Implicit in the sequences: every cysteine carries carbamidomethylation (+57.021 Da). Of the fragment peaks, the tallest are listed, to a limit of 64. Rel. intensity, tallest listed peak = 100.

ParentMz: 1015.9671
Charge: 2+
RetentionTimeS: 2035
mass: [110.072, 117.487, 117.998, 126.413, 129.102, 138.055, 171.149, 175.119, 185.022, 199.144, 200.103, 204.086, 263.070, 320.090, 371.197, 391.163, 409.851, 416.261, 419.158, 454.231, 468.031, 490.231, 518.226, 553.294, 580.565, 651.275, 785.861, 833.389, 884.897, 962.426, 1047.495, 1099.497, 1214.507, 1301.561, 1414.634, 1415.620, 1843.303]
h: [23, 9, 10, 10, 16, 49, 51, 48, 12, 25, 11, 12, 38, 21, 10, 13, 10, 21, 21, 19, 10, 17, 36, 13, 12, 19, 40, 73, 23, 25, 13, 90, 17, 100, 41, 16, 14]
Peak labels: {"1301.561": "y(10)", "1099.497": "y(8)", "833.389": "y(6)", "171.149": "a(2)", "175.119": "y(1)", "1414.634": "y(11)", "785.861": "y(13)²⁺", "263.070": "internal-M(ox)D", "518.226": "b(5)", "199.144": "b(2)", "962.426": "y(7)", "110.072": "imm(H)", "320.090": "internal-M(ox)DG", "416.261": "y(3)", "419.158": "internal-VM(ox)DG", "454.231": "b(5)-CH4SO", "651.275": "y(10)²⁺", "1214.507": "y(9)", "490.231": "a(5)", "553.294": "b(6)-CH4SO"}
Peptide matches: {"VVM(ox)DGVISDHECQELQR": "99%"}
Modifications: oxidation on M3
Theoretical neutral mass: 2029.9197 Da
Error: -0.0 ppm
Protein: Prolyl 3-hydroxylase 1 (P3H1, Q32P28)
Residues: 472-488
Organism: Homo sapiens
Order not fixed by the main ion series: M3-D4, C12-E14, L15-Q16

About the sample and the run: The analysed material came from Homo sapiens. Experimental condition: strain: HUVEC (primary human umbilical vein endothelial cells); material: endothelial cells; treatment: interleukin 1-beta; extract: cytoplasmic fraction; method: Q Exactive, data-dependent acquisition, label-free. Proteolysis was carried out with trypsin. Fragmentation technique: HCD.